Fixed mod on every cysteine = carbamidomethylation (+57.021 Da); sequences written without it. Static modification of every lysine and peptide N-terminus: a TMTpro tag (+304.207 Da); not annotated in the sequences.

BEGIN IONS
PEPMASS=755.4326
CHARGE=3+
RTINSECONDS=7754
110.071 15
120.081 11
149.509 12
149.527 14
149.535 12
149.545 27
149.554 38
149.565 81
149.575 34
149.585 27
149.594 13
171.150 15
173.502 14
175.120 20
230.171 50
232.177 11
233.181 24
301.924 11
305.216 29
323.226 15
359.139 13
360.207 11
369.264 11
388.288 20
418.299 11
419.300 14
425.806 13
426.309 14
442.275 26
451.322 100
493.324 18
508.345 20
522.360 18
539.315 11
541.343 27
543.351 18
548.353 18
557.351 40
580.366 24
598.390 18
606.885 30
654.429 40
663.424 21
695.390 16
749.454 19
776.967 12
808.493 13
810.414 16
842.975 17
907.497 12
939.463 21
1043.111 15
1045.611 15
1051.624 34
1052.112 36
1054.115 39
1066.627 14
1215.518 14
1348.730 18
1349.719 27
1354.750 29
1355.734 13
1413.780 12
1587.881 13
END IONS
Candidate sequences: {"KFTQVLEDDEK": "very likely, 90%"}
Modifications: only the fixed ones
Precursor error: -5.4 ppm
Cleavages seen: 9 of 10
Annotated peaks: immonium F (120.08); tag ion (305.22); b1++ (369.26); y1 (451.32); b3++ (493.32); b4-H2O++ (548.35); b4++ (557.35); y2 (580.37); b5++ (606.89); b6-H2O++ (654.43); b6++ (663.42); y3 (695.39); y4 (810.41); b9++ (842.98); b10++ (907.50); y5 (939.46)

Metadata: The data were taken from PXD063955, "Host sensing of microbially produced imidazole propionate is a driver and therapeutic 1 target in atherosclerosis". The sample comes from Mus musculus. Proteolytic enzyme: trypsin. Measured on Orbitrap Fusion (HCD).